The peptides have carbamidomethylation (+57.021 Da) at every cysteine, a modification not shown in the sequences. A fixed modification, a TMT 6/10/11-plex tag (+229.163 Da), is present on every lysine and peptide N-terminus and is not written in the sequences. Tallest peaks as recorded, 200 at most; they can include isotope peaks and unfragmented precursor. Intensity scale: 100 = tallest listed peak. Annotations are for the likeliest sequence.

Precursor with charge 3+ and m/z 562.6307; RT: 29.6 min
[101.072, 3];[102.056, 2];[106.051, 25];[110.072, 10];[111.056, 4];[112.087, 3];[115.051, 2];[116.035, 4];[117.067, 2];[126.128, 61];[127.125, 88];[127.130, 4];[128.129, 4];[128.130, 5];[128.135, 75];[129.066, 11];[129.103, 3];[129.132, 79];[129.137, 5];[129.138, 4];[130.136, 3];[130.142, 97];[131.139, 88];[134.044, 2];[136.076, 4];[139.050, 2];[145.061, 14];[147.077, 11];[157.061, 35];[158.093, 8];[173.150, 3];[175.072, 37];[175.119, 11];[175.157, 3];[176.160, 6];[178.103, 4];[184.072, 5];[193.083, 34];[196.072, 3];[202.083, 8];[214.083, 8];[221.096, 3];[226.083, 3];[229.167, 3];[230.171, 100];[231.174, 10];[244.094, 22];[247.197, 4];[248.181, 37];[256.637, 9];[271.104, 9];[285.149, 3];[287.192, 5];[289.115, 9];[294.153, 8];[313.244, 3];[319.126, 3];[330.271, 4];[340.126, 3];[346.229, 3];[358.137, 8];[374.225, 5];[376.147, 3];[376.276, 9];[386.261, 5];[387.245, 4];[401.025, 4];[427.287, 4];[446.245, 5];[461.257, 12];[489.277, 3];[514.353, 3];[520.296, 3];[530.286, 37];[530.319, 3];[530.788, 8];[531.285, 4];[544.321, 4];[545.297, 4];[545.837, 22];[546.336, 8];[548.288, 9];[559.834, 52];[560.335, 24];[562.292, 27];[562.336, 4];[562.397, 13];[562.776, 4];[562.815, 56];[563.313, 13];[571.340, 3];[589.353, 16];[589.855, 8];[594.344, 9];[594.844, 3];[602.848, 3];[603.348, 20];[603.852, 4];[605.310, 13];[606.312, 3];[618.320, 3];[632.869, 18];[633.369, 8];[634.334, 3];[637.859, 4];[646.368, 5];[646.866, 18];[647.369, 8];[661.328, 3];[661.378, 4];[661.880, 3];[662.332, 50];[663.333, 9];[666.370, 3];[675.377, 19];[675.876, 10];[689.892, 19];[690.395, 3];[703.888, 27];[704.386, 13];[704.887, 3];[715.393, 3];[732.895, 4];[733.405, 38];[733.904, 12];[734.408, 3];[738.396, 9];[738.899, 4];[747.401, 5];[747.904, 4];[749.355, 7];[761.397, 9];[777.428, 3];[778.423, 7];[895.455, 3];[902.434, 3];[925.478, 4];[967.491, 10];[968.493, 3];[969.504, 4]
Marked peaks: 106.05 -> y1 +S | 193.08 -> y2 +S | 925.48 -> y8 | 287.19 -> b1 +G | 374.23 -> b2 +S | 461.26 -> b3 +S | 548.29 -> b4 +S | 605.31 -> b5 +G | 662.33 -> b6 +G | 761.40 -> b7 +V | 559.83 -> b8^2 +K | 603.35 -> b9^2 +S | 646.87 -> b10^2 +S | 675.38 -> b11^2 +G | 703.89 -> b12^2 +G | 747.40 -> b13^2 +S | 175.07 -> y2-H2O | 319.13 -> y4-H2O | 376.15 -> y5-H2O | 594.34 -> b9-H2O^2 | 637.86 -> b10-H2O^2 | 666.37 -> b11-H2O^2 | 738.40 -> b13-H2O^2 | 346.23 -> a2 | 520.30 -> a4 | 634.33 -> a6 | 733.41 -> a7 | 115.05 -> internal GG | 117.07 -> internal SG-CO | 145.06 -> internal SG | 184.07 -> internal SGG-H2O | 202.08 -> internal SGG | 289.12 -> internal SSGG | 514.35 -> internal GVK | 589.35 -> internal KSSG | 230.17 -> tag ion | 126.13 -> reporter ion | 127.13 -> reporter ion | 127.13 -> reporter ion | 128.13 -> reporter ion | 128.13 -> reporter ion | 128.14 -> reporter ion | 129.13 -> reporter ion | 129.14 -> reporter ion | 129.14 -> reporter ion | 130.14 -> reporter ion | 130.14 -> reporter ion | 131.14 -> reporter ion | 231.17 -> tag ion M+1 | 560.34 -> b8^2 M+1 | 594.84 -> b9-H2O^2 M+1 | 603.85 -> b9^2 M+1 | 606.31 -> b5 M+1 | 647.37 -> b10^2 M+1 | 663.33 -> b6 M+1 | 675.88 -> b11^2 M+1 | 704.39 -> b12^2 M+1 | 704.89 -> b12^2 M+2 | 734.41 -> a7 M+1 | 738.90 -> b13-H2O^2 M+1 | 747.90 -> b13^2 M+1
Peptide matches:
1. GSSSGGVKSSGGSSS (almost certain, 99%)
Elemental formula: C61[13C]8H118N18[15N]2O28
Precursor mass error: +4.1 ppm
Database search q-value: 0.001
Specificity: one end was not made by the enzyme

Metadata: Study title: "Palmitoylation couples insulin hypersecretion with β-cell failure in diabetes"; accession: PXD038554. The sample is from Mus musculus. Recorded for this sample: material: pancreatic islets; extract: acyl-RAC palmitoylated protein enrichment. Digested with trypsin. Source instrument: Q Exactive HF.